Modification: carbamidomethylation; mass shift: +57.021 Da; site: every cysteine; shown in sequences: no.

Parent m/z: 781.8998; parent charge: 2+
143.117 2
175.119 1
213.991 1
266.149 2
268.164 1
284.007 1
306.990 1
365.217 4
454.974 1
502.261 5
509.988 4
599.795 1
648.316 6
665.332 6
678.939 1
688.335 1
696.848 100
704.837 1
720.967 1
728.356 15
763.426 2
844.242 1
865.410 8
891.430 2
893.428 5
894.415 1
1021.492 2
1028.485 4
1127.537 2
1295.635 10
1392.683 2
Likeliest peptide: GIPPAVYHPEPTER, very high, 99%
Molecular formula: C71H107N19O21
Precursor error: -2.5 ppm
Share of listed intensity explained: 84%
Bond coverage: 9 of 13
From protein: Grainyhead-like protein 1 homolog (GRHL1, Q9NZI5)
Residues: 169-182
Neutral mass: 1561.785 Da
Residues the ladder does not order: G1-I2, P9-E10, P11-E13
Fragment assignments:
143.117 2 a2
175.119 1 y1
213.991 1 ?
266.149 2 int(PPA)
268.164 1 b3
284.007 1 ?
306.990 1 ?
365.217 4 b4
454.974 1 ?
502.261 5 y4
509.988 4 ?
599.795 1 y10++
648.316 6 y11++
665.332 6 ?
678.939 1 ?
688.335 1 y12-NH3++
696.848 100 y12++
704.837 1 ?
720.967 1 ?
728.356 15 y6
763.426 2 ?
844.242 1 ?
865.410 8 y7
891.430 2 ?
893.428 5 ?
894.415 1 ?
1021.492 2 ?
1028.485 4 y8
1127.537 2 y9
1295.635 10 y11
1392.683 2 y12

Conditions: This sample is of Homo sapiens origin. Precursor fragmentation: HCD.